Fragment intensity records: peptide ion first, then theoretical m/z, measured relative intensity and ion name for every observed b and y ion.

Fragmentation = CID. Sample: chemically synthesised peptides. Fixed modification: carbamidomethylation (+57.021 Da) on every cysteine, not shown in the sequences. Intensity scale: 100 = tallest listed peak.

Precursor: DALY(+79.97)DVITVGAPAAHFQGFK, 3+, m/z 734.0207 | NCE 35
300.155 | 4 b_3
417.716 | 1 y_7²⁺
453.235 | 1 y_8²⁺
479.261 | 1 y_4
501.761 | 33 y_9²⁺
537.280 | 18 y_10²⁺
543.185 | 11 b_4
565.791 | 52 y_11²⁺
615.325 | 22 y_12²⁺
626.330 | 5 y_5
658.212 | 11 b_5
665.849 | 71 y_13²⁺
722.391 | 79 y_14²⁺
757.280 | 12 b_6
763.389 | 4 y_6
771.925 | 14 y_15²⁺
829.438 | 47 y_16²⁺
834.426 | 7 y_7
861.400 | 1 b_16²⁺
870.365 | 11 b_7
905.463 | 4 y_8
925.430 | 4 b_17²⁺
950.953 | 100 y_17²⁺
971.412 | 5 b_8
1002.516 | 22 y_9
1007.495 | 33 y_18²⁺
1027.475 | 3 b_19²⁺
1070.481 | 3 b_9
1073.553 | 3 y_10
1127.502 | 3 b_10
1130.574 | 8 y_11
1198.539 | 1 b_11
1330.690 | 1 y_13

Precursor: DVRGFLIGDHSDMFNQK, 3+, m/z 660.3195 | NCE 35
275.171 | 9 y_2
344.692 | 5 b_6²⁺
371.204 | 9 b_3
389.214 | 18 y_3
428.225 | 9 b_4
487.259 | 9 b_9²⁺
503.724 | 95 y_8²⁺
536.283 | 27 y_4
555.788 | 45 b_10²⁺
561.238 | 9 y_9²⁺
575.294 | 14 b_5
589.748 | 41 y_10²⁺
599.304 | 100 b_11²⁺
646.290 | 32 y_11²⁺
667.323 | 32 y_5
688.378 | 41 b_6
702.832 | 5 y_12²⁺
722.338 | 77 b_13²⁺
782.350 | 68 y_6
795.872 | 59 b_14²⁺
801.462 | 45 b_7
804.877 | 18 y_14²⁺
852.894 | 50 b_15²⁺
858.483 | 27 b_8
869.382 | 86 y_7
882.928 | 9 y_15²⁺
916.923 | 59 b_16²⁺
973.510 | 82 b_9
1006.441 | 9 y_8
1178.490 | 9 y_10

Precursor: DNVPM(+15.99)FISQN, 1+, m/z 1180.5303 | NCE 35
573.234 | 1 b_5
608.304 | 3 y_5
720.302 | 13 b_6
833.386 | 58 b_7
852.392 | 100 y_7
920.418 | 10 b_8
951.460 | 8 y_8
1048.477 | 30 b_9

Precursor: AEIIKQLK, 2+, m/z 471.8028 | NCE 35
147.113 | 4 y_1
201.087 | 37 b_2
260.197 | 4 y_2
314.171 | 27 b_3
315.221 | 6 y_5²⁺
371.763 | 100 y_6²⁺
388.255 | 13 y_3
427.255 | 30 b_4
436.284 | 22 y_7²⁺
516.350 | 53 y_4
555.350 | 2 b_5
629.434 | 73 y_5
683.409 | 6 b_6
742.519 | 53 y_6
796.493 | 13 b_7

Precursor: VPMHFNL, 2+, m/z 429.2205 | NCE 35
132.102 | 10 y_1
197.128 | 7 b_2
246.145 | 9 y_2
306.652 | 2 b_5²⁺
328.169 | 3 b_3
331.160 | 2 y_5²⁺
363.673 | 56 b_6²⁺
379.686 | 100 y_6²⁺
393.213 | 14 y_3
465.228 | 10 b_4
530.272 | 6 y_4
612.296 | 15 b_5
661.313 | 27 y_5
726.339 | 34 b_6
758.365 | 46 y_6

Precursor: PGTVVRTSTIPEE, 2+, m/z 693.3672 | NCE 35
356.211 | 2 b_7²⁺
374.156 | 49 y_3
487.240 | 3 y_4
506.793 | 1 b_10²⁺
555.319 | 3 b_11²⁺
610.367 | 3 b_6
619.841 | 8 b_12²⁺
675.320 | 3 y_6
798.447 | 1 b_8
899.495 | 4 b_9
932.468 | 2 y_8
1012.579 | 100 b_10
1031.537 | 2 y_9

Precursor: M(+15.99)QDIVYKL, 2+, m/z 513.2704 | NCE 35
260.197 | 45 y_2
276.101 | 18 b_2
391.128 | 31 b_3
423.260 | 53 y_3
439.753 | 12 y_7²⁺
447.723 | 70 b_7²⁺
504.212 | 100 b_4
522.329 | 28 y_4
603.281 | 45 b_5
635.413 | 19 y_5
750.440 | 44 y_6
766.344 | 66 b_6
878.498 | 3 y_7
894.439 | 14 b_7